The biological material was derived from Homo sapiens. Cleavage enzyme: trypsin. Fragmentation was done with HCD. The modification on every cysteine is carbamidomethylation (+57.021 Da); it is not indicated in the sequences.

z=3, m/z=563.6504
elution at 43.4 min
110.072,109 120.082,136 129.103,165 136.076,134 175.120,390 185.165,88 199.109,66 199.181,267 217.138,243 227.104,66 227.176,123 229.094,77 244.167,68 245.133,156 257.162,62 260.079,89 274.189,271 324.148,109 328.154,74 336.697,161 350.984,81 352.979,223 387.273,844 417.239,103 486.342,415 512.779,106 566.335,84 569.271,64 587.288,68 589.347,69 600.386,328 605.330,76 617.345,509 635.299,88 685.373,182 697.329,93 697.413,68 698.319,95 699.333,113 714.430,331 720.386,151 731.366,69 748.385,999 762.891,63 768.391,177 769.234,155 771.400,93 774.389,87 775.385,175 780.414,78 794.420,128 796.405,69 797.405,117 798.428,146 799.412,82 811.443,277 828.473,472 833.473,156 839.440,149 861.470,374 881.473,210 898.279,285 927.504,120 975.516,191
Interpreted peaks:
ion	m/z
immonium F	120.082
y1	175.120
int. MI-CO	217.138
int. NN	229.094
int. MI	245.133
y2-NH3	257.162
y2	274.189
y3	387.273
y4	486.342
a5	589.347
y5	600.386
b5	617.345
y6	714.430
a6	720.386
b6	748.385
y7-NH3	811.443
y7	828.473
a7	833.473
b7	861.470
b8	975.516
Suggested sequence: IFRAEMINNNVIVR
Est. probability: 0.99
Runners-up: none found
Modifications: none; Monoisotopic mass: 1687.9192 Da; Matched intensity: 56%; Backbone bonds with an ion: 9 of 13; Protein match: tRNA-splicing endonuclease subunit Sen2 (TSEN2, Q8NCE0); Protein's organism: Homo sapiens